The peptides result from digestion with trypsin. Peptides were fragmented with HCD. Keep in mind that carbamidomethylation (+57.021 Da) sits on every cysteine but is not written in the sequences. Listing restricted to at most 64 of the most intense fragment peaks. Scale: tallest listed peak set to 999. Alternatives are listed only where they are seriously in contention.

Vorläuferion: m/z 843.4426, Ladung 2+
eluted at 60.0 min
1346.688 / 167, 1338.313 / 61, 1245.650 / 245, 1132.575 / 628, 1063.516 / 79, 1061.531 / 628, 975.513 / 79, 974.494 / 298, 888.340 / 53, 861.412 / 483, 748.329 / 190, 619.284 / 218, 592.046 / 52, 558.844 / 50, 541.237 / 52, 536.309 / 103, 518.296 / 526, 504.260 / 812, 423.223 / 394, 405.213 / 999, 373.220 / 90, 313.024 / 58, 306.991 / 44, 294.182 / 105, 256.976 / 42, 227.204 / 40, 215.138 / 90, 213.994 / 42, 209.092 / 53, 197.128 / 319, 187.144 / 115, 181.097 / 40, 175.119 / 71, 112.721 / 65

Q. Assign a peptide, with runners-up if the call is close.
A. EPLTLASLLEDMPTR
Estimated probability: 0.99
Close rivals: none

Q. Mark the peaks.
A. {"175.119": "y1", "373.220": "y3", "504.260": "y4", "619.284": "y5", "748.329": "y6", "861.412": "y7", "974.494": "y8", "1061.531": "y9", "1132.575": "y10", "1245.650": "y11", "1346.688": "y12", "209.092": "b2-H2O", "423.223": "b4-H2O", "536.309": "b5-H2O", "187.144": "internal-LT-CO", "197.128": "internal-LT-H2O", "215.138": "internal-LT"}